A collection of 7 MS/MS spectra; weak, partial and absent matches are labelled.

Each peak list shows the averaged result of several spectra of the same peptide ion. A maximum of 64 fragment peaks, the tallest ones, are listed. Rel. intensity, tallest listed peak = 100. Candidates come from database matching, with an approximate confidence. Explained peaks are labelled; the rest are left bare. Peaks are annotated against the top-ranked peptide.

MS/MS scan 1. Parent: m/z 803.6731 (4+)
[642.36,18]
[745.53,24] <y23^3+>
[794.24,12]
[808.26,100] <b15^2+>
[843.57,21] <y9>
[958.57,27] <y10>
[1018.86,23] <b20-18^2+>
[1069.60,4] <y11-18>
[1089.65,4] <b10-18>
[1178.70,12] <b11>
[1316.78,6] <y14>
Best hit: RLPVVNPTTEAHIGEIPAGTAEDVDAAVAAAR (tentative, 60%)

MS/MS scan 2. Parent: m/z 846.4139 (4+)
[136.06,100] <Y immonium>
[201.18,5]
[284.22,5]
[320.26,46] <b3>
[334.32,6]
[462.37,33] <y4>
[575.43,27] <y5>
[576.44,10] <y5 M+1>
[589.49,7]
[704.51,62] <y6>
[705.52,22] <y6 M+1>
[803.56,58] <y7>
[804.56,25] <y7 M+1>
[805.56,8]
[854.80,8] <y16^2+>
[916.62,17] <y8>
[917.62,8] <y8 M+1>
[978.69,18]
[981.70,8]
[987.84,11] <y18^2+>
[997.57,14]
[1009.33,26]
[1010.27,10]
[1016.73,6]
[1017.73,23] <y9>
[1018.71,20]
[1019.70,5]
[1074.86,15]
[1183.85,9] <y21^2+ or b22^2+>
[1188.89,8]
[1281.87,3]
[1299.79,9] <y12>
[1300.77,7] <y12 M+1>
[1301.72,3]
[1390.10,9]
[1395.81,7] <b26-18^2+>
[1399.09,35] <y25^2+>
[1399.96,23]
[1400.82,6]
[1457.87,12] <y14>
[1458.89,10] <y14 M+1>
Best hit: VGYIGPPADFNYDHEHLGTGPQTLVEITEGR (fairly confident, 90%)
Formula: C151H224N40O49 | Monoisotopic mass: 3381.6266 Da | Matched intensity: 73%

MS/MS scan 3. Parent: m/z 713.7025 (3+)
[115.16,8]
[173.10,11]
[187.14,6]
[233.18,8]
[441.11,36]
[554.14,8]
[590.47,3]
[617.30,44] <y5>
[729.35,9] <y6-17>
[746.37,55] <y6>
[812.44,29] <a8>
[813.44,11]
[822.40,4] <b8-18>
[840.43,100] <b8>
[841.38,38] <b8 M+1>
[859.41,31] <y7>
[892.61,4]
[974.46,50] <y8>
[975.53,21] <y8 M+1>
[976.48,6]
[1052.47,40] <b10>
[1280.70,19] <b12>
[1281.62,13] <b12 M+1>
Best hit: SSVRPALEPDIDLEELEAR (fairly confident, 90%)
Formula: C91H151N25O34 | Monoisotopic mass: 2138.0855 Da | Matched intensity: 82%

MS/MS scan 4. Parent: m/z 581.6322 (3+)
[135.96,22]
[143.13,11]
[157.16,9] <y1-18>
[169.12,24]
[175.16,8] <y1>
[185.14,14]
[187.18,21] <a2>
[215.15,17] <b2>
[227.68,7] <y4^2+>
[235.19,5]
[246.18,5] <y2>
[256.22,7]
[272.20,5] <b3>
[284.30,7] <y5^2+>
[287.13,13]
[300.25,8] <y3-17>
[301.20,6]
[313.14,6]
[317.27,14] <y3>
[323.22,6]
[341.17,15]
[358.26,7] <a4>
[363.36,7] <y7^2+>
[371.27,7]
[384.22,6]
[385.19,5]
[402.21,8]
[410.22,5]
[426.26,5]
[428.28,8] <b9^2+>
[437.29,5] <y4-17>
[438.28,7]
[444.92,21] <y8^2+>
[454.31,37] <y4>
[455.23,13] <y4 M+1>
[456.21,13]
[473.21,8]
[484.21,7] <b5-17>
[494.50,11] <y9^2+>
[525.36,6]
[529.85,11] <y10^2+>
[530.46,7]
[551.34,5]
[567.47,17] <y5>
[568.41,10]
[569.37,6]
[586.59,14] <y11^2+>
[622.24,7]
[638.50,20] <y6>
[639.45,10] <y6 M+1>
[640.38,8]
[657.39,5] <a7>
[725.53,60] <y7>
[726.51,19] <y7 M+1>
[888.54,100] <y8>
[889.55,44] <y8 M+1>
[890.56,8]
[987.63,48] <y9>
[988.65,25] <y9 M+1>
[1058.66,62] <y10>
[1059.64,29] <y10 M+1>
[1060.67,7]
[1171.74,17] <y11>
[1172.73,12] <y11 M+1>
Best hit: VDGNDALAVYSAIHAAR (confident, 99%)
Formula: C75H119N23O25 | Monoisotopic mass: 1741.8747 Da | Matched intensity: 74%

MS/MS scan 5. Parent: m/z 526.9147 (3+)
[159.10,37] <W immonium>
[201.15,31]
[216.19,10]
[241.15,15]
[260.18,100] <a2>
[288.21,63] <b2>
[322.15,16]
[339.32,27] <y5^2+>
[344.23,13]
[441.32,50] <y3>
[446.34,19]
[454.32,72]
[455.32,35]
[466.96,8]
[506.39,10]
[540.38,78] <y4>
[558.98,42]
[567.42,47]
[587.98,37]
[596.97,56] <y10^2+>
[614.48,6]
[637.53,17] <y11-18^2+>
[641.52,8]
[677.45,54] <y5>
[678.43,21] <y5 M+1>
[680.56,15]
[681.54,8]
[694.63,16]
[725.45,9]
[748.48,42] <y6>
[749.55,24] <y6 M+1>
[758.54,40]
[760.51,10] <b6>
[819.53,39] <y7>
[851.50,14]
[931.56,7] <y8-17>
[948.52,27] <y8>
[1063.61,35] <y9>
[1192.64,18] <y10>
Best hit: TWVEDEAAHVHER (confident, 99%)
Formula: C68H99N21O23 | Monoisotopic mass: 1577.7223 Da | Matched intensity: 60%

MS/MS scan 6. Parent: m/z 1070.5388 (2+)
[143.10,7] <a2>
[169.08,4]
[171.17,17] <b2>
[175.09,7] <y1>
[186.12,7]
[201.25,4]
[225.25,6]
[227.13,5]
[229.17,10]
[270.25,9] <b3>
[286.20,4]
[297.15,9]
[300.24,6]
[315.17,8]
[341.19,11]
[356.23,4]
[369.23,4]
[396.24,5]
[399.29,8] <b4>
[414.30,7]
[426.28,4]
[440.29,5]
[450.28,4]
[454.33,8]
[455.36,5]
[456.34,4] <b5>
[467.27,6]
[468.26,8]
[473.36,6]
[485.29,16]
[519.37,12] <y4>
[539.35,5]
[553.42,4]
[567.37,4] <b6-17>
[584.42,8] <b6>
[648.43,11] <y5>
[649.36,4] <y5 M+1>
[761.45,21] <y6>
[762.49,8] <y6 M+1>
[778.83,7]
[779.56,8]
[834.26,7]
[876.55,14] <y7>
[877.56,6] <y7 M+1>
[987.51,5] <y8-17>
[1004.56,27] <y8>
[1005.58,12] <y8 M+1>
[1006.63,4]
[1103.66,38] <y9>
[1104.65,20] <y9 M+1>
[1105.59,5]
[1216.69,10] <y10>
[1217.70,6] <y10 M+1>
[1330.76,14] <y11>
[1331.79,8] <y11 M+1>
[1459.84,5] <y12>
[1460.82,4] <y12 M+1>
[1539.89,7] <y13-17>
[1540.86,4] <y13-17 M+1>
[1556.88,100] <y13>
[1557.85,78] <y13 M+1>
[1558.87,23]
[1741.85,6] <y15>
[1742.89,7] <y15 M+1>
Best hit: VAVEGQPENIVQDIENMVR (confident, 99%)
Formula: C90H150N26O32S | Monoisotopic mass: 2139.0630 Da | Matched intensity: 70%

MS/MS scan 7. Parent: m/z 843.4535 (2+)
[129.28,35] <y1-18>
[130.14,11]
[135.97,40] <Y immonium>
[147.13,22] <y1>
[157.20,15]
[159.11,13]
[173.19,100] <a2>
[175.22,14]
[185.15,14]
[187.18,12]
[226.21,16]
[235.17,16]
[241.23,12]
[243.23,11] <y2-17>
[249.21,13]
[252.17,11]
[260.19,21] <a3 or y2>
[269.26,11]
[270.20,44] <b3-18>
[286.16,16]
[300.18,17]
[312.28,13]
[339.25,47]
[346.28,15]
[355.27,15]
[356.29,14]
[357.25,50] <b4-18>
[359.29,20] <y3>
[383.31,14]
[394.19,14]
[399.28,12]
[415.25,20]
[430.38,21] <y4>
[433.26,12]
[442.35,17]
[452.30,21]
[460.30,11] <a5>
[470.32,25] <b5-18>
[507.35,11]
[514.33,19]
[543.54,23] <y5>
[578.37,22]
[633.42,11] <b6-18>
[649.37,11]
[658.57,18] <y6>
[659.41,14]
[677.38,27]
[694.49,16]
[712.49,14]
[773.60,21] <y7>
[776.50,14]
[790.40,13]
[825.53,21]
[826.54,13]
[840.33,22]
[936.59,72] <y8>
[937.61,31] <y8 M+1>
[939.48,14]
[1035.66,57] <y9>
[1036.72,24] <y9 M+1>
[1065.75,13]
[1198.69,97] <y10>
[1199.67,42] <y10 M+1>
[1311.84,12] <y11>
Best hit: SLSSIYVYDDLAVLK (confident, 98%)
Formula: C78H124N16O25 | Monoisotopic mass: 1684.8924 Da | Matched intensity: 55%

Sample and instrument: Sampled organism(s): Zea mays. Spectra were acquired by HCD fragmentation. Expect fragment mass errors of up to 0.5 m/z.